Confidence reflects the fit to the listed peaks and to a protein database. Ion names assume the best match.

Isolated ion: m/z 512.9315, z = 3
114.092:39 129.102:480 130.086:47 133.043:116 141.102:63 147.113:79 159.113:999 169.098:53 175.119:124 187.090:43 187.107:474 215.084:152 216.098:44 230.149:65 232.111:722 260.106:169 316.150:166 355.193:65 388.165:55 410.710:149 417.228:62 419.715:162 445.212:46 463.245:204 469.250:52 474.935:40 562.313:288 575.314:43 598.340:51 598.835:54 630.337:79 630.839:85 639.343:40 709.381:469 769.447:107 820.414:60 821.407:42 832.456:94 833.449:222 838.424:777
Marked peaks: 147.113 = y1; 833.449 = y7; 417.228 = y7 2+; 575.314 = y10 2+; 639.343 = y11 2+; 260.106 = b2; 388.165 = b3; 129.102 = y1-H2O; 130.086 = y1-NH3; 769.447 = y7-CH4SO; 630.337 = y11-H2O 2+; 630.839 = y11-NH3 2+; 133.043 = a1; 232.111 = a2; 445.212 = PSLM(+15.99) internal
Match: C(+57.02)VQSTKPSLM(+15.99)IQ(+0.98)K (50%)

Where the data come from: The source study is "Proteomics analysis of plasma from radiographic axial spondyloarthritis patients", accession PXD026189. The sample under study is from Homo sapiens. Sample conditions: material: depleted plasma; time: baseline; treatment: none (pre-treatment); clinical group: axial spondyloarthritis, non-responder. The digestion used trypsin. Acquisition was done on Q Exactive HF.